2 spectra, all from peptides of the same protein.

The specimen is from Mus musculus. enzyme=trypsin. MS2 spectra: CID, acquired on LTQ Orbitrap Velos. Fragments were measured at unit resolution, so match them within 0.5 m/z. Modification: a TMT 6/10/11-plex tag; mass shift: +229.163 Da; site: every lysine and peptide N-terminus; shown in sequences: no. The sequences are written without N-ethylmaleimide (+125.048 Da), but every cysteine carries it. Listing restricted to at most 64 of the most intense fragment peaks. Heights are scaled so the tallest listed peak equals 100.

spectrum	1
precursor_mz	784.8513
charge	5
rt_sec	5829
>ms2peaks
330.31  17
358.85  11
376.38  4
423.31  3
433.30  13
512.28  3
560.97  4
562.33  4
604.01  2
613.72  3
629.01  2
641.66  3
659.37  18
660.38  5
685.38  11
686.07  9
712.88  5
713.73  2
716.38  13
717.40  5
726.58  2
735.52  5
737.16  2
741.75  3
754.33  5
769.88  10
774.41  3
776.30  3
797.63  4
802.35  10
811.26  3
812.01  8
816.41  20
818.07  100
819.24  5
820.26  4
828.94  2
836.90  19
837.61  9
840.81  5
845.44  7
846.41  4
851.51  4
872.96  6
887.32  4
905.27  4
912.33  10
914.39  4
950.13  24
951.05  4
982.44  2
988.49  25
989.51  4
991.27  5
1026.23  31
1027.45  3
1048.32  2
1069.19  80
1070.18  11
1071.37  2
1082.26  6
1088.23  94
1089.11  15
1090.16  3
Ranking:
* VKGDVDLALPNVEGDLKGPEIDIEGPEGK [very high]
Peak labels:
b17^3 818.07
b25^3 1088.23
b24^3 1069.19
b23^3 1026.23
b22^3 or y24^3 988.49
b21^3 or y23^3 950.13
b18^3 836.90
y4 659.37
y4^2 330.31
y5 716.38
y2 433.30
y5^2 358.85
b9^2 685.38
b20^3 912.33
y6 845.44
y5 M+1 717.40
y4 M+1 660.38
y1 376.38
y3 562.33
y6 M+1 846.41

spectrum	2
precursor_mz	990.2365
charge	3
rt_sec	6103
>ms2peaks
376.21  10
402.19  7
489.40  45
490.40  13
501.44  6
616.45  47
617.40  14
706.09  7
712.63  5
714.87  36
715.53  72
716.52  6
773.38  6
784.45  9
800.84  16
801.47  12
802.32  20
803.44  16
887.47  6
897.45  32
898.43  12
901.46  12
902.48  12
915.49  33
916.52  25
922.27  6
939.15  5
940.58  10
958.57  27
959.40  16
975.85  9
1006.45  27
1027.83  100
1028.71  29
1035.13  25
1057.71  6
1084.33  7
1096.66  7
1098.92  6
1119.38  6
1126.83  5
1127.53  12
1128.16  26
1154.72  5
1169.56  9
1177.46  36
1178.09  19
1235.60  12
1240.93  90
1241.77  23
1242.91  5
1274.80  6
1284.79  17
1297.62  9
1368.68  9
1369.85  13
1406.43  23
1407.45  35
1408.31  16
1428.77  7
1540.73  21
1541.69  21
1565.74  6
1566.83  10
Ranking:
* GDVDVSIPNIEGDLKGPSLDIK [very high]
Peak labels:
y15^2 1027.83
b20^2 1240.93
b4 616.45
y2 489.40
y18^2 1177.46
y9^2 714.87
b7 915.49
b7-H2O 897.45
b15^2 1006.45
y7 958.57
y17^2 1128.16
b7 M+1 916.52
b13 M+1 1541.69
b13 1540.73
b6 802.32
y7 M+1 959.40
y11^2 800.84
b4 M+1 617.40
y2 M+1 490.40
y6 901.46
b7-H2O M+1 898.43
y7-H2O 940.58
y1 376.21
b21^2 1297.62
b11 1368.68
y9 1428.77
b2 402.19
y16^2 1084.33
y13^2 922.27
b3 501.44
a7 887.47
b18^2 1126.83

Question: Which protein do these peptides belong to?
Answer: AHNAK nucleoprotein (Ahnak, E9Q616).